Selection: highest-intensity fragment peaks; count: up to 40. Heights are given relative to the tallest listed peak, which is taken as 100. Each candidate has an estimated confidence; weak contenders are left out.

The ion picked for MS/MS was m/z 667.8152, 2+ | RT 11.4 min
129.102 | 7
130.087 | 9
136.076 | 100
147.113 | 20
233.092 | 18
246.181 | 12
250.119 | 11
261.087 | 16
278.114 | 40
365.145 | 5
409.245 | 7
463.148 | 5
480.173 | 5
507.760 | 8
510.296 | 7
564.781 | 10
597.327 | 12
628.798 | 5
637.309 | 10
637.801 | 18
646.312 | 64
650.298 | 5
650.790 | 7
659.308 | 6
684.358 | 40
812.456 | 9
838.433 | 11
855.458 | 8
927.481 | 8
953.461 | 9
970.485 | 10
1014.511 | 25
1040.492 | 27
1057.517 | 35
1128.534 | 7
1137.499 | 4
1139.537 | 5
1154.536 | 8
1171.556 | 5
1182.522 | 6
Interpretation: YNSDK(+43.01)SSTYVK (0.90)
Bond coverage: 10 of 10
Protein: Cathepsin D (CTSD, P07339)
Protein positions: 123-133
Measured neutral mass: 1333.616 Da
Stretches of unproven order: none
Fragment assignments:
| m/z | ion |
|---|---|
| 129.102 | y1-H2O |
| 130.087 | y1-NH3 |
| 136.076 | immonium Y |
| 147.113 | y1 |
| 246.181 | y2 |
| 250.119 | a2 |
| 261.087 | b2-NH3 |
| 278.114 | b2 |
| 365.145 | b3 |
| 409.245 | y3 |
| 463.148 | b4-NH3 |
| 480.173 | b4 |
| 510.296 | y4 |
| 597.327 | y5 |
| 659.308 | p-NH3^2 |
| 684.358 | y6 |
| 838.433 | y7-NH3 |
| 855.458 | y7 |
| 953.461 | y8-NH3 |
| 970.485 | y8 |
| 1040.492 | y9-NH3 |
| 1057.517 | y9 |
| 1154.536 | y10-NH3 |
| 1171.556 | y10 |

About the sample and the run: Sample origin: Homo sapiens. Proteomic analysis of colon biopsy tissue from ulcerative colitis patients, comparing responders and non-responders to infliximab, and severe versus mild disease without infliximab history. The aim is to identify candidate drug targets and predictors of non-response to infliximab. Biopsy ground in liquid nitrogen, TCA/acetone precipitation, urea solubilisation, reduction/alkylation, trypsin digestion; EASY-nLC 1200 nanoflow LC, Orbitrap Exploris 480, label-free. Recorded for this sample: material: colon biopsy tissue; clinical group: severe ulcerative colitis; treatment: none (no infliximab history). For digestion, trypsin was used. The instrument in this experiment was Orbitrap Exploris 480; ions were fragmented by HCD.